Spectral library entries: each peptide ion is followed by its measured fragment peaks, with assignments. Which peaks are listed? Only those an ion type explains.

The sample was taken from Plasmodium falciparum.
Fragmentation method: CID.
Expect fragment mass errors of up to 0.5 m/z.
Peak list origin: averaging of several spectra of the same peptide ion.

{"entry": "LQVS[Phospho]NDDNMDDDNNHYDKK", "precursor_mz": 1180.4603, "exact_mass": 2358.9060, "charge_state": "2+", "peak_list": [[918.52, 3.1, "y7"], [1011.15, 3.5, "y17-H3PO4²⁺"], [1058.69, 2.5, "b18-H3PO4²⁺"], [1114.73, 8.7, "b10-H3PO4 or y18-H2O²⁺"], [1131.68, 100.0, "parent-H3PO4²⁺"], [1148.56, 2.5, "y9"], [1344.48, 1.0, "b12-H3PO4"], [1508.61, 2.0, "y12"], [1509.69, 1.0, "y12 M+1"]]}
Chance of being right: 99%